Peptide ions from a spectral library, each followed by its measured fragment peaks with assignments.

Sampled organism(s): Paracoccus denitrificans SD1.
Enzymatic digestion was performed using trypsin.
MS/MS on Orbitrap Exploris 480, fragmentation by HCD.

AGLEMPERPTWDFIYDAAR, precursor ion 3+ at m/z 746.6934
169.097	5
171.113	7 internal GL
175.119	11 y1+
215.139	6 internal LE-CO
242.150	16 b3+
243.133	10 internal LE
256.129	5
300.154	6 internal GLE
317.193	17 y3+
327.165	5
371.192	13 b4+
426.235	7
432.223	5 y4+
464.288	5
494.202	5
565.240	11
595.283	18 y5+
679.275	5
680.268	23
708.366	9 y6+
770.897	11
771.392	12
843.432	5
850.374	7
855.435	13 y7+
860.412	7 y14-NH3++
868.923	100 y14++
882.408	11
899.477	11
934.443	45 y15++
956.018	5
956.516	8
964.414	14
970.453	5
989.957	5 y16-H2O++
990.463	8 y16-H2O++ iso1
998.964	25 y16++
999.465	34 y16++ iso1
1084.587	7
1354.647	7 y11+
Match confidence: 99%

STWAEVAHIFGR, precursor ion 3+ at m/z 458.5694
98.060	12
103.039	9
110.072	18 H immonium
116.071	56
120.081	15 F immonium
130.065	19
132.081	10
143.081	39
159.092	100 W immonium
161.092	47 a2+
167.055	7
170.060	18
175.119	8 y1+
189.087	30 b2+
201.087	20 internal AE
225.043	9
230.129	14 internal WA-CO
239.094	11
258.124	16 internal WA
260.139	9
299.060	11
300.155	10 internal AEV
315.179	19 y5++
350.698	16 y6++
379.207	30 y3+
387.166	13 internal WAE
390.201	18
400.232	20 y7++
455.748	16 y8-H2O++
464.753	17 y8++
492.293	37 y4+
500.272	49 y9++
584.798	22 y10-NH3++
593.311	13 y10++
594.326	11
629.352	33 y5+
700.387	42 y6+
799.457	22 y7+
928.500	25 y8+
999.542	16 y9+
Match confidence: 99%

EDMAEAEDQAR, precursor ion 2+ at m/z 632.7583
90.929	4
97.364	7
102.055	25 a1+
104.053	45 M immonium
109.124	3
110.072	4
112.088	3 R-NH3 immonium
174.901	3
175.090	11 internal MA-CO
175.119	17 y1+
193.798	3
199.071	17
201.087	19 internal AE
203.085	6 internal MA
217.081	15 a2+
227.066	23 b2-H2O+
232.141	6
245.053	5
245.077	75 b2+
246.156	3 y2+
258.959	3
282.108	14
332.127	5 internal MAE
358.107	45 b3-H2O+
374.214	28 y3+
376.116	23 b3+
401.146	4
429.145	22 b4-H2O+
447.155	5 b4+
452.524	3
489.241	27 y4+
618.286	41 y5+
629.796	3
689.321	100 y6+
800.347	12 y7-H2O+
818.362	100 y7+
889.401	74 y8+
1020.455	18
1021.439	12
1135.445	3
Match confidence: 99%

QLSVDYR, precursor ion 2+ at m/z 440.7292
70.066	19
72.081	47 V immonium
84.045	14 Q-NH3 immonium
84.081	13
86.097	58 L/I immonium
88.040	19 D immonium
101.071	17 a1+
104.053	8
110.072	12
120.081	60
129.102	18
136.076	21 Y immonium
147.113	11
159.113	22 internal SV-CO
173.128	23 internal LS-CO
175.119	25 y1+
187.108	9 internal SV
196.144	32
197.128	40
201.122	9 internal LS
203.118	41
214.155	29 a2+
224.139	15 b2-H2O+
225.123	8 b2-NH3+
234.124	8
242.149	7 b2+
251.122	34
317.193	10
338.182	100 y2+
365.218	8
416.260	9
431.724	29 parent-H2O++
453.209	39 y3+
487.296	12
525.267	18 b5-H2O+
552.277	11 y4+
601.342	46
639.309	53 y5+
679.362	7
732.379	8
Match confidence: 99%